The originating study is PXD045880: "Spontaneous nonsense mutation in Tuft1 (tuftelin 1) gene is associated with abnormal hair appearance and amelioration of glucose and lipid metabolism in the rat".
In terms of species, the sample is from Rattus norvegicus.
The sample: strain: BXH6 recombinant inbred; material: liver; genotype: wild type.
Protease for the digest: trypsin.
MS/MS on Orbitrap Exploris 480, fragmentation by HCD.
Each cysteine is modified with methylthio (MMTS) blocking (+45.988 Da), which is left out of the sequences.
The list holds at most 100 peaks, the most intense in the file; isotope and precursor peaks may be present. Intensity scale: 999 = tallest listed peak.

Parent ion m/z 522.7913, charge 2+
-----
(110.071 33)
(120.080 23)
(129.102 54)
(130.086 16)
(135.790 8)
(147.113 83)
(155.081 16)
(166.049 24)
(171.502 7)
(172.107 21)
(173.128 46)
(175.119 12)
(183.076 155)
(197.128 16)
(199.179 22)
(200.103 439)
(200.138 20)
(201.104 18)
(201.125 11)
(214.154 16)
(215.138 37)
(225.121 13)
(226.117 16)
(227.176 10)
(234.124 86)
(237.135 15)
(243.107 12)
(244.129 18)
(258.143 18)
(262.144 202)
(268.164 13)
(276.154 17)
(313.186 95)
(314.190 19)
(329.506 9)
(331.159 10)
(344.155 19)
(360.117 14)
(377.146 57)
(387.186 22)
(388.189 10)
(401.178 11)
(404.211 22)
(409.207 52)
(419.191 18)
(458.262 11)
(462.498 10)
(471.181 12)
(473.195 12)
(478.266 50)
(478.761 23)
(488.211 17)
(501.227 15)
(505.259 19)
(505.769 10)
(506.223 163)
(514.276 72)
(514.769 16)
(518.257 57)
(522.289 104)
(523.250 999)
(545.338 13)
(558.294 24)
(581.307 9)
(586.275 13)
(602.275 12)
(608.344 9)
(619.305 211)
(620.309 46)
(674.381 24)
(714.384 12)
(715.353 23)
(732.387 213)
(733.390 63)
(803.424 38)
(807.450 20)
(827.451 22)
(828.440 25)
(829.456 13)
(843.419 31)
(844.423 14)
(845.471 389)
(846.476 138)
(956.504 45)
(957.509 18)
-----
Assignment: AQLLTNQEK (very high)
Mods: none | Theoretical neutral mass: 1043.5611 Da | Bonds covered: 7 of 8 | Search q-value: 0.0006 | Observed mass: 1043.568 Da | Stretches of unproven order: A1-Q2
Labelled peaks: 147.113 -> y1+, 276.154 -> y2+, 404.211 -> y3+, 518.257 -> y4+, 619.305 -> y5+, 732.387 -> y6+, 845.471 -> y7+, 200.103 -> b2+, 313.186 -> b3+, 129.102 -> y1-H2O+, 130.086 -> y1-NH3+, 258.143 -> y2-H2O+, 387.186 -> y3-NH3+, 501.227 -> y4-NH3+, 602.275 -> y5-NH3+, 828.440 -> y7-NH3+, 956.504 -> y8-NH3+, 478.266 -> y8-H2O++, 183.076 -> b2-NH3+, 172.107 -> a2+, 514.276 -> parent-NH3++, 197.128 -> LT-H2O internal, 199.179 -> LL-CO internal, 215.138 -> LT internal, 227.176 -> LL internal, 243.107 -> NQ internal, 344.155 -> TNQ internal, 473.195 -> TNQE internal, 201.104 -> b2+ isotope, 314.190 -> b3+ isotope, 388.189 -> y3-NH3+ isotope, 620.309 -> y5+ isotope, 733.390 -> y6+ isotope, 846.476 -> y7+ isotope, 957.509 -> y8-NH3+ isotope